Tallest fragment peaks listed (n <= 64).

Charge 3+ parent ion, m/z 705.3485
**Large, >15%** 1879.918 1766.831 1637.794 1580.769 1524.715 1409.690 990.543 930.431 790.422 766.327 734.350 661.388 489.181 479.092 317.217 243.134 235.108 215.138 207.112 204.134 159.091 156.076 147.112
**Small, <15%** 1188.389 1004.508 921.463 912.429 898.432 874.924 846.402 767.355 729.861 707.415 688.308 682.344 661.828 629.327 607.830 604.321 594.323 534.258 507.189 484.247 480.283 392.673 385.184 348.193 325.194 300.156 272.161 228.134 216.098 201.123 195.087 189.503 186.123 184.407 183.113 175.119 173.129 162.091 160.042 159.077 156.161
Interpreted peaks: y1+ 147.11, y2+ 204.13, y3+ 317.22, y4+ 480.28, y5+ 594.32, y6+ 707.42, y13++ 734.35, y14+ 1580.77, y15+ 1766.83, y16+ 1879.92, b2+ 235.11, b3+ 348.19, b4+ 534.26, y2-H2O+ 186.12, y9-H2O+ 1004.51, y15-H2O++ 874.92, b5-H2O+ 629.33, a2+ 207.11, internal DAI 300.16
Ranking:
1. SFIE[Carbamidomethyl]ISDDKEDAINYLGK (65%)
Neutral mass: 2113.024 Da

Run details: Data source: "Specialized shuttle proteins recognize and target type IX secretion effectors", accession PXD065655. Organism(s): Flavobacterium johnsoniae. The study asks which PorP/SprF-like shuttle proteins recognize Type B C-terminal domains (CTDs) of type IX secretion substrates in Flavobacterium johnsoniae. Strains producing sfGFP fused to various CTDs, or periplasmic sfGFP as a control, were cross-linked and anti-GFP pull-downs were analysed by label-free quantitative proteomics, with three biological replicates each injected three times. The sample: strain: CJ1827 (streptomycin-resistant derivative of ATCC 17061); material: cell lysate; medium: Casitone Yeast Extract (CYE); extract: anti-GFP co-immunoprecipitation after DSSO cross-linking. Peptides were produced with trypsin as the protease. Acquisition was done on Q Exactive Plus. Fragments with a clear isotope pattern were recalculated as singly charged ions.